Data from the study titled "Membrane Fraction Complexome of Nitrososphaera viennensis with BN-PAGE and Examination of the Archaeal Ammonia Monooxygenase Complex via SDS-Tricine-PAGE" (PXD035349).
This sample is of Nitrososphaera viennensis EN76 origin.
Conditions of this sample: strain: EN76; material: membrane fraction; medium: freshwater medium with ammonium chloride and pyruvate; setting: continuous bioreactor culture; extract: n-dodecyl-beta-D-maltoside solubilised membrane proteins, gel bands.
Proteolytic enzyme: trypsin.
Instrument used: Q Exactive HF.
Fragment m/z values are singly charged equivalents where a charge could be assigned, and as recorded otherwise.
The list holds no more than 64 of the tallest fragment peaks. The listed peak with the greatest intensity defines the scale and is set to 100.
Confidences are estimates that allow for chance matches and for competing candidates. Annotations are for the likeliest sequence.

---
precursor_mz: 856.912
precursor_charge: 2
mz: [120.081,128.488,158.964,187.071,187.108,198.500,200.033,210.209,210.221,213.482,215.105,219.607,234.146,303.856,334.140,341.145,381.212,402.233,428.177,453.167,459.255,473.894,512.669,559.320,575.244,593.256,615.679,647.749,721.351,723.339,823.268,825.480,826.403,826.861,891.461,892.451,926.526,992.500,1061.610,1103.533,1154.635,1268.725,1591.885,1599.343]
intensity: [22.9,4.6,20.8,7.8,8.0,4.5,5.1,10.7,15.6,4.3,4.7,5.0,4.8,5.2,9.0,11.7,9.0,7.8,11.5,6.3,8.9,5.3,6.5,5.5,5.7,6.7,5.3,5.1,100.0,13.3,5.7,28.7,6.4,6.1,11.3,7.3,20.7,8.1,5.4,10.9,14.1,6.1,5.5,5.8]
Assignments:
234.15: y2
381.21: y3
721.35: y6
891.46: y8
992.50: y9
187.07: b2
334.14: b3
593.26: b6
1103.53: y10-NH3
575.24: b6-H2O
341.15: internal PEN
120.08: imm. F
ID: N[Deamidated]AFSTAQTGIPENFSK
Conf.: 0.98
Modified residues: deamidation on N1
Explained intensity: 43%
Bond coverage: 8 of 15
Organism: Nitrososphaera viennensis
Order not shown by the fragments: N1-A2, S4-A6, G9-I10, P11-N13, S15-K16